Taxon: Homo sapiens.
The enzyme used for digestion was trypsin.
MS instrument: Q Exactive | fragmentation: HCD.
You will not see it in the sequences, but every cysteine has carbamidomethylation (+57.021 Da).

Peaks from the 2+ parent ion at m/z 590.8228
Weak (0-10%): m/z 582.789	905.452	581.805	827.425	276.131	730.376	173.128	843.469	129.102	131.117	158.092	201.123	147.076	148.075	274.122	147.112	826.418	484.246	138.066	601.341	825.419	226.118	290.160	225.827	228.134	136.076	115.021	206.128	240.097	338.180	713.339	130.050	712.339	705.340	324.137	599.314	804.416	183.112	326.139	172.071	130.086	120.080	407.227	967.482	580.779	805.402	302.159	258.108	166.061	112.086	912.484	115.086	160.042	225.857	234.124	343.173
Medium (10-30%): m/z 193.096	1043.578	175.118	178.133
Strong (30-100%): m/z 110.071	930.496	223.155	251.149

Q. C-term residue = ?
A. R, that is, arginine.

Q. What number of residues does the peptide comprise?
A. 10 residues.

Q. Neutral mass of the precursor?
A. First m/z − 1.00728, then × 2: 1179.631 Da.

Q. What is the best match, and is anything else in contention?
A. HLSIEQLNAR (secure)

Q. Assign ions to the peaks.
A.
  110.071 H immonium
  930.496 y8
  223.155 a2
  251.149 b2
  1043.578 y9
  175.118 y1
  730.376 y6
  173.128 internal-LS-CO
  843.469 y7
  158.092 y1-NH3
  201.123 internal-LS
  601.341 y5
  228.134 internal-LN
  240.097 internal-EQ-H2O
  338.180 b3
  804.416 b7-NH3
  183.112 internal-LS-H2O
  258.108 internal-EQ
  112.086 R-NH3 immonium
  912.484 y8-H2O
  343.173 y3-NH3

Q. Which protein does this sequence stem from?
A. Chromatin-remodeling ATPase INO80 (INO80, Q9ULG1), residues 267 to 276.

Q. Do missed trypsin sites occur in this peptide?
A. No missed sites.

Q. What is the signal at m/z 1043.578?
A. The peak at m/z 1043.578 is y9: the last 9 residues (LSIEQLNAR), charge 1+.